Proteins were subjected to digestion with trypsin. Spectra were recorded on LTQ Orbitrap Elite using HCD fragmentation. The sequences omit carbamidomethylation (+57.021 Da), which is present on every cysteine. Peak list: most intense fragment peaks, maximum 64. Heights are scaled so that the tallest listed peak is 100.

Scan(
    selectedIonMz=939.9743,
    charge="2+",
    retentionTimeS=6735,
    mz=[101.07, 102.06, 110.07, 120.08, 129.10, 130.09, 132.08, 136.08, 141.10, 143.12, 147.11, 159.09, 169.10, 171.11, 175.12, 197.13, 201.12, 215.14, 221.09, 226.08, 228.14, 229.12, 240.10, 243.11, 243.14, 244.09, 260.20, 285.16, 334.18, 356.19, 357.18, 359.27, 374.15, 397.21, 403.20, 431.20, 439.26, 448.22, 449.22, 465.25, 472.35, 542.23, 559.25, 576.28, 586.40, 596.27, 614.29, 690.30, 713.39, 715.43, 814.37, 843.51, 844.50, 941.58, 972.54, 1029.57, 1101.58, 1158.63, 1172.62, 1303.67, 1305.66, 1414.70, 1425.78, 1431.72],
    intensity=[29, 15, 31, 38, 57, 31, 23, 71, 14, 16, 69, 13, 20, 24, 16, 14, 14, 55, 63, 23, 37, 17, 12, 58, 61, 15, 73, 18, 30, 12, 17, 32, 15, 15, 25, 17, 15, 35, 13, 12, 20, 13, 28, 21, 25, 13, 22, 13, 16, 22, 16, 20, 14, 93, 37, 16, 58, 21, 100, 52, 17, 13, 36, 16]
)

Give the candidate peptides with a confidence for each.
YGLNQMAEEQENLVLK (confidence 99%)

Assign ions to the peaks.
101.07: imm(Q)
102.06: imm(E)
129.10: y1-18
130.09: y1-17
136.08: imm(Y)
143.12: internal-GL-28
147.11: y1
171.11: internal-GL
221.09: b2
226.08: internal-EN-18
228.14: internal-LN
243.11: internal-NQ
244.09: internal-EN
260.20: y2
285.16: internal-GLN
334.18: b3
356.19: internal-LNQ
357.18: internal-ENL
359.27: y3
374.15: internal-NQM
431.20: b4-17
448.22: b4
472.35: y4
559.25: b5-17
576.28: b5
586.40: y5
690.30: b6-17
715.43: y6
972.54: y8
1101.58: y9
1172.62: y10
1303.67: y11
1414.70: y12-17
1431.72: y12

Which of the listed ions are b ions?
b2, b3, b4 and b5.